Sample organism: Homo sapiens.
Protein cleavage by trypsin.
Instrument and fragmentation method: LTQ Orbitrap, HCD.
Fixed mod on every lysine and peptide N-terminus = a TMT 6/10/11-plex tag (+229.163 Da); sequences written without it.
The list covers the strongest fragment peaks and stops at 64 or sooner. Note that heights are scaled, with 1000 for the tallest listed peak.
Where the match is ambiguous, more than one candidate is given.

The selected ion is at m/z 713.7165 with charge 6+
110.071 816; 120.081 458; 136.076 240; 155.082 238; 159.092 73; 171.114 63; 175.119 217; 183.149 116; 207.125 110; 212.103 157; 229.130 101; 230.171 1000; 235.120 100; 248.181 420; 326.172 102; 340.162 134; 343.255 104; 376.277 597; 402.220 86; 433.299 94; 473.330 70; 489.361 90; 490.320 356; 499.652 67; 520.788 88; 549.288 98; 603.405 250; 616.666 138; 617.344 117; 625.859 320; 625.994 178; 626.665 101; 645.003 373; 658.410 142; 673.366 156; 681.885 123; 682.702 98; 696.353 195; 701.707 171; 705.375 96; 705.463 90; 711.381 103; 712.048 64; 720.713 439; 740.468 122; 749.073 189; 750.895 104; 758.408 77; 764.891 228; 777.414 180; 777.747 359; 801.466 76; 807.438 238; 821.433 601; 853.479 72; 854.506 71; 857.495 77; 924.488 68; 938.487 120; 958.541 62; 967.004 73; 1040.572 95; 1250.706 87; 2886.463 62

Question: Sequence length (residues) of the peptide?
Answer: Its length is 37 residues.

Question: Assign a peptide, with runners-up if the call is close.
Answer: GDFFPPERPQQLPHGLGGIGMGLGPGGQPIDANHLNK, very strong

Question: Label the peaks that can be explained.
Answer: 376.277 [y1]; 490.320 [y2]; 603.405 [y3]; 740.468 [y4]; 854.506 [y5]; 1040.572 [y7]; 520.788 [y7^2+]; 1250.706 [y9]; 625.859 [y9^2+]; 402.220 [b2]; 549.288 [b3]; 696.353 [b4]; 764.891 [b11^2+]; 821.433 [b12^2+]; 938.487 [b14^2+]; 625.994 [b14^3+]; 967.004 [b15^2+]; 645.003 [b15^3+]; 682.702 [b16^3+]; 701.707 [b17^3+]; 720.713 [b18^3+]; 758.408 [b19^3+]; 777.414 [b20^3+]; 617.344 [y9-NH3^2+]; 155.082 [int(GP)]; 171.114 [int(GL)]; 207.125 [int(PH-CO)]; 212.103 [int(GPG)]; 235.120 [int(PH)]; 326.172 [int(PID)]; 340.162 [int(PGGQ)]; 110.071 [imm(H)]; 120.081 [imm(F)]; 230.171 [cleaved tag]; 777.747 [b20^3+ isotope]

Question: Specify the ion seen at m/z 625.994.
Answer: The ion at m/z 625.994 is b14^3+, corresponding to the first 14 residues (GDFFPPERPQQLPH), charge 3+.

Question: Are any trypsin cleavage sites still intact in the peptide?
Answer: None present.

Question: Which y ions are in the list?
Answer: y1, y2, y3, y4, y5, y7 and y9.